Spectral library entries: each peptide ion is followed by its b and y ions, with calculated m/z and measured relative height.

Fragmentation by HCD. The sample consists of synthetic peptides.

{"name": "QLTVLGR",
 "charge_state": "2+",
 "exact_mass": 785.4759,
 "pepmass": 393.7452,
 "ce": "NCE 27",
 "moz": [175.119,222.650,232.140,242.150,273.174,329.716,343.198,345.224,444.293,545.341,612.372,658.425],
 "h": [8,2,32,6,2,1,1,77,32,100,1,8],
 "ann": ["y1","y4++","y2","b2","y5++","y6++","b3","y3","y4","y5","b6","y6"]}

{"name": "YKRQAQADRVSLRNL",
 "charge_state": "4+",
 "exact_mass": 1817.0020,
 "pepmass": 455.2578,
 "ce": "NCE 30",
 "moz": [132.102,288.666,292.166,324.185,373.200,388.214,429.269,435.234,448.267,472.928,481.246,486.783,509.622,522.301,552.320,559.297,586.331,602.362,621.849,685.879,701.430],
 "h": [4,3,5,6,2,2,17,2,2,2,2,6,70,49,100,3,28,7,13,4,4],
 "ann": ["y1","b4++","b2","b5++","b9+++","b6++","y7++","b11+++","b3","b12+++","b8++","y8++","y13+++","y9++","y14+++","b9++","y10++","y5","y11++","y12++","y6"]}

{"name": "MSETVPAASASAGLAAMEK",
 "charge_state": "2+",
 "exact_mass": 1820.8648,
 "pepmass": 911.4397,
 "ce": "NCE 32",
 "moz": [147.113,219.080,276.155,348.122,407.196,449.170,478.233,548.238,549.270,637.824,662.354,687.358,719.376,790.413,877.445,948.482,1035.514,1106.551,1177.588,1274.641,1373.709,1474.757],
 "h": [2,18,4,10,6,19,9,4,13,8,5,1,17,9,13,8,14,10,7,100,3,1],
 "ann": ["y1","b2","y2","b3","y3","b4","y4","b5","y5","y14++","y6","y15++","y7","y8","y9","y10","y11","y12","y13","y14","y15","y16"]}

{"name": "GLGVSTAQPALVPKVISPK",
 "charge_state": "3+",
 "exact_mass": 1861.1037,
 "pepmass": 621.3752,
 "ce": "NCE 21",
 "moz": [147.113,171.113,228.134,244.166,327.203,414.235,515.282,574.874,586.320,638.903,674.422,714.378,724.945,768.461,817.996,846.506,1148.740],
 "h": [2,11,12,1,22,3,2,10,2,7,14,1,18,100,7,41,6],
 "ann": ["y1","b2","b3","y2","b4","b5","b6","y11++","b7","y12++","y13++","b8","y14++","y15++","y16++","y17++","y11"]}

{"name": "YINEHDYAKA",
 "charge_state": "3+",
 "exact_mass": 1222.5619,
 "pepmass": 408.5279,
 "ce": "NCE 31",
 "moz": [218.150,289.187,352.672,452.250,474.215,567.277,704.336,772.326,833.379,947.422],
 "h": [100,32,42,40,59,41,48,31,18,23],
 "ann": ["y2","y3","y6++","y4","y8++","y5","y6","b6","y7","y8"]}

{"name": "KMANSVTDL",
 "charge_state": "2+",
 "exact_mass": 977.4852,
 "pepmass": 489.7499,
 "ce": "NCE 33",
 "moz": [132.102,247.129,260.143,331.180,348.177,366.689,445.223,532.255,631.323,732.371,847.398],
 "h": [100,99,4,14,21,10,9,68,42,29,85],
 "ann": ["y1","y2","b2","b3","y3","b7++","b4","b5","b6","b7","b8"]}

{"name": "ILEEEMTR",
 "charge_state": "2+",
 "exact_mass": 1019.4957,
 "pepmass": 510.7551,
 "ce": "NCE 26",
 "moz": [175.119,227.175,268.628,276.167,333.150,356.218,397.671,407.207,454.213,485.261,536.250,614.303,665.292,745.344,794.335,846.391,907.419],
 "h": [2,33,1,4,1,4,1,5,7,1,8,1,22,1,100,1,24],
 "ann": ["y1","b2","y4++","y2","y5++","b3","y6++","y3","y7++","b4","y4","b5","y5","b6","y6","b7","y7"]}